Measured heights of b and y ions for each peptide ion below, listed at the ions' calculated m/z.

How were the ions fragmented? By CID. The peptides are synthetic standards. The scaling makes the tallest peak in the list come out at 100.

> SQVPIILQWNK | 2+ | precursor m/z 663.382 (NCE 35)
216.098(21%) = b2;261.156(1%) = y2;315.166(27%) = b3;401.235(1%) = y6++;412.219(1%) = b4;447.235(5%) = y3;
506.303(8%) = y8++;525.303(3%) = b5;555.837(12%) = y9++;575.294(7%) = y4;619.866(1%) = y10++;638.387(7%) = b6;
688.378(8%) = y5;751.471(6%) = b7;801.462(5%) = y6;879.530(4%) = b8;914.546(1%) = y7;1011.599(100%) = y8;
1065.609(2%) = b9;1110.667(11%) = y9;1179.652(2%) = b10

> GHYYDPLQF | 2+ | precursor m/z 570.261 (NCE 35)
166.086(8%) = y1;195.088(1%) = b2;261.111(1%) = b4++;294.145(10%) = y2;358.151(5%) = b3;367.151(1%) = b6++;
407.229(1%) = y3;423.693(26%) = b7++;487.722(100%) = b8++;504.282(9%) = y4;521.214(3%) = b4;541.751(3%) = y8++;
619.309(1%) = y5;636.241(10%) = b5;733.294(4%) = b6;782.372(2%) = y6;846.378(23%) = b7;945.435(1%) = y7;
974.437(36%) = b8

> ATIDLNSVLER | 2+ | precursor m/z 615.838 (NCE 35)
173.092(1%) = b2;175.119(2%) = y1;286.176(2%) = b3;302.177(1%) = y5++;304.162(10%) = y2;359.198(1%) = y6++;
401.203(15%) = b4;417.246(27%) = y3;473.254(2%) = y8++;514.287(12%) = b5;516.314(12%) = y4;529.796(41%) = y9++;
580.320(9%) = y10++;603.346(31%) = y5;628.330(4%) = b6;715.362(3%) = b7;717.389(56%) = y6;814.430(4%) = b8;
830.473(32%) = y7;927.515(4%) = b9;945.500(100%) = y8;1056.557(4%) = b10;1058.584(12%) = y9;1159.632(1%) = y10

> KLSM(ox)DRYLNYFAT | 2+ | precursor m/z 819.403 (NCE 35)
242.186(1%) = b2;329.218(1%) = b3;338.171(1%) = y3;374.195(1%) = b6++;476.254(1%) = b4;501.234(1%) = y4;
512.268(1%) = b8++;524.267(1%) = y8++;569.290(4%) = b9++;591.281(5%) = b5;615.277(1%) = y5;650.821(19%) = b10++;
724.356(52%) = b11++;728.361(25%) = y6;747.382(3%) = b6;755.356(2%) = y12++;759.874(100%) = b12++;891.425(1%) = y7;
910.445(2%) = b7;1023.529(7%) = b8;1047.526(7%) = y8;1137.572(7%) = b9;1162.553(1%) = y9;1300.635(5%) = b10;
1309.588(1%) = y10;1396.620(4%) = y11;1447.704(2%) = b11;1509.704(2%) = y12;1518.741(1%) = b12